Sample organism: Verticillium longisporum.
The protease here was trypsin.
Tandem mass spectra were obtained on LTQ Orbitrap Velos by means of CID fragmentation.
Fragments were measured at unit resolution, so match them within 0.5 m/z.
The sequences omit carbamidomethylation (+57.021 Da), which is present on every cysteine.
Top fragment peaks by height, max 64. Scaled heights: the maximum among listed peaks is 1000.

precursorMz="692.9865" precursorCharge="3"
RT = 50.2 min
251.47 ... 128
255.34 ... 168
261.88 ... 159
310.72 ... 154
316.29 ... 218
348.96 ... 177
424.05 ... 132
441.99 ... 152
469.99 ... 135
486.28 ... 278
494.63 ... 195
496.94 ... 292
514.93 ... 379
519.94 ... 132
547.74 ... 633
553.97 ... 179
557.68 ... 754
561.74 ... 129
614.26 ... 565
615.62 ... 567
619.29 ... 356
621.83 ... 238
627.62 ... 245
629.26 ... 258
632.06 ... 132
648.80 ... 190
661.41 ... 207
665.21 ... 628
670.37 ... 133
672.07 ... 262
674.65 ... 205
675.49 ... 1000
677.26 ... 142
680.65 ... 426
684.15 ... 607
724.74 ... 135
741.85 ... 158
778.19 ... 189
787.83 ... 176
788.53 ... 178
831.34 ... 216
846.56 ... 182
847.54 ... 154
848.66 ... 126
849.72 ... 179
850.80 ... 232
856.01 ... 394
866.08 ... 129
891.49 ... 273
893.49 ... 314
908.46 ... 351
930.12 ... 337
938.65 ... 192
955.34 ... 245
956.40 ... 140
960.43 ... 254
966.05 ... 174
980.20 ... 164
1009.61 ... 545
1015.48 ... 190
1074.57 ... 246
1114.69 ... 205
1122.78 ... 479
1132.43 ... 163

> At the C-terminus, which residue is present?
K (lysine).

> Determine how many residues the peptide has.
A total of 17 residues.

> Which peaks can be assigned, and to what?
955.34 is y8; 661.41 is b5; 846.56 is b7 +NA; 424.05 is b7^2; 1009.61 is b8 +Y; 1122.78 is b9 +L; 561.74 is b9^2; 619.29 is b10^2 +N; 778.19 is b13^2 +FGN; 908.46 is b15^2 +NM[+15.9949]; 966.05 is b16^2 +D; 956.40 is y8 13C

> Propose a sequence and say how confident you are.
{"RDELFNAYLNFGNNM[+15.9949]DK": "98%"}

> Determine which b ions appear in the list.
b5, b7, b8, b9, b10, b13, b15 and b16.